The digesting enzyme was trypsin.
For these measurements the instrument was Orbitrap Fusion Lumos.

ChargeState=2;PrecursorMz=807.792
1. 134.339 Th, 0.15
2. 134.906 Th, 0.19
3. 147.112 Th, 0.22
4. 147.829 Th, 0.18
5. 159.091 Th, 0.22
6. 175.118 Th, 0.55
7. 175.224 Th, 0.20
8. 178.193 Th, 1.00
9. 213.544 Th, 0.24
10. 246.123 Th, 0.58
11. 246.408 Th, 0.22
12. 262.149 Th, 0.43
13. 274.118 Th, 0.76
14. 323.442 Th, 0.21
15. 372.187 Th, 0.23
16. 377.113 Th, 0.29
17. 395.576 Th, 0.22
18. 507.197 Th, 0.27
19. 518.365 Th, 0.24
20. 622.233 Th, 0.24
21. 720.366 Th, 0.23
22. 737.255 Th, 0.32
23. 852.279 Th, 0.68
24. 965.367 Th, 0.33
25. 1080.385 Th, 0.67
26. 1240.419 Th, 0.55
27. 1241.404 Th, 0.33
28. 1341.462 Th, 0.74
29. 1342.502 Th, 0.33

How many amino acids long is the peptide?
Residues: 13.

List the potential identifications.
- SWTC[Carbamidomethyl]DLDDDC[Carbamidomethyl]GDR - 99%

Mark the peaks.
y1: 175.118
y4: 507.197
y5: 622.233
y6: 737.255
y7: 852.279
y8: 965.367
y9: 1080.385
y10: 1240.419
y11: 1341.462
b2: 274.118
a2: 246.123
int(TC[Carbamidomethyl]D): 377.113
imm(W): 159.091

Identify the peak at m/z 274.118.
The m/z 274.118 peak is b2, meaning the first 2 residues (SW), charge 1+.

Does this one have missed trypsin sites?
Zero missed sites.